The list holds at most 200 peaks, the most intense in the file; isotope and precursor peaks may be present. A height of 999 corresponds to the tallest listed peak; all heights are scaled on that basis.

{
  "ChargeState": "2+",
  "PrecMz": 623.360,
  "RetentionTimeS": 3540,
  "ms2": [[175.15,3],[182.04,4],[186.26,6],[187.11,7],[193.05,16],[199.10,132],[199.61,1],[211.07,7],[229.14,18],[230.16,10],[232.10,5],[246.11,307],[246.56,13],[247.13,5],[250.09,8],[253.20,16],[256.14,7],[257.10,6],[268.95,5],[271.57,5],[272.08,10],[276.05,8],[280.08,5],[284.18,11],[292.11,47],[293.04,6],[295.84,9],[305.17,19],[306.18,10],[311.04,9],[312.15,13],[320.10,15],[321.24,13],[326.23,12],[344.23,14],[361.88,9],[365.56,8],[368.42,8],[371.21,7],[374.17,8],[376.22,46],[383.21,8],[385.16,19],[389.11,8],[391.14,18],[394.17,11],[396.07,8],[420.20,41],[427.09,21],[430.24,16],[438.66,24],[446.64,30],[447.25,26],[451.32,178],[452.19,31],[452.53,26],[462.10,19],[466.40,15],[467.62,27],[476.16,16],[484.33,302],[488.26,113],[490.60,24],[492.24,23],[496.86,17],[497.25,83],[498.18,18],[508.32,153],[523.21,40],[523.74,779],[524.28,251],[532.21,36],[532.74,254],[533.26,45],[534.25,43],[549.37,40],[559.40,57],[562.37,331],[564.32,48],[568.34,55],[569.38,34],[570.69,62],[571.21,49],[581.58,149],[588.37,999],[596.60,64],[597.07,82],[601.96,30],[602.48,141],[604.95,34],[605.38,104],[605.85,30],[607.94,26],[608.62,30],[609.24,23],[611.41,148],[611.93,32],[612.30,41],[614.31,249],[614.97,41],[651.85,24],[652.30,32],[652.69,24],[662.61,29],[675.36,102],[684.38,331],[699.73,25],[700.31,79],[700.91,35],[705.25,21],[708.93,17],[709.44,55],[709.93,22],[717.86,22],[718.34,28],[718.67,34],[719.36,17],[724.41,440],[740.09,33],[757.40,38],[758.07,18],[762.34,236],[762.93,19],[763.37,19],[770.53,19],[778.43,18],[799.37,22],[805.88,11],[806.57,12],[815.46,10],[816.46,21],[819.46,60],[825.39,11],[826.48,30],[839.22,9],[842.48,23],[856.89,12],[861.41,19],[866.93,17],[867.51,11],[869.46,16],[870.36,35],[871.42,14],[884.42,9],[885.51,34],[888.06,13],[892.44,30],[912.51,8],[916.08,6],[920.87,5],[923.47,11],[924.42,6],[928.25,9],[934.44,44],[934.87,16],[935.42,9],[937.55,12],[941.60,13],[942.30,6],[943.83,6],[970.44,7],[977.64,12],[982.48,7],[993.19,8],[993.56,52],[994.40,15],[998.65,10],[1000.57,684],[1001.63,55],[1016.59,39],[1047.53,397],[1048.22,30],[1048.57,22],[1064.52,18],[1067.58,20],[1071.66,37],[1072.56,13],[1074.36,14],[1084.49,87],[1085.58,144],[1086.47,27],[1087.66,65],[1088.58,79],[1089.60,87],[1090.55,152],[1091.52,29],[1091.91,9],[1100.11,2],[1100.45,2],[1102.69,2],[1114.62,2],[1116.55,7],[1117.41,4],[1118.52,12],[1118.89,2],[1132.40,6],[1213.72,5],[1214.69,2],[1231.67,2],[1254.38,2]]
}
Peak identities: 246.11 = y2 +AR, 571.21 = y5 +PLD, 684.38 = y6 +I, 799.37 = y7 +D, 870.36 = y8 +A, 376.22 = b1 +[TMTpro]-A, 447.25 = b2 +A, 562.37 = b3 +D, 675.36 = b4 +I, 885.51 = b6 +PL, 1000.57 = b7 +D, 1071.66 = b8 +A, 614.31 = parent-H2O^2, 871.42 = y8 iso1, 1001.63 = b7 iso1, 1072.56 = b8 iso1
Possible peptides:
- [TMTpro]-AADIPLDAR	0.99
Modifications: a TMTpro tag on the N-terminus; Bonds covered: 7 of 8; Organism: Streptomyces formicae; Observed mass: 1244.705 Da; Residues the ladder does not order: P5-L6

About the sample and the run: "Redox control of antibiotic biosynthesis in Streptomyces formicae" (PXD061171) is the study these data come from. The sample derives from Streptomyces formicae. The digesting enzyme was trypsin. MS instrument: Orbitrap Eclipse | fragmentation: CID. Expect fragment mass errors of up to 0.5 m/z.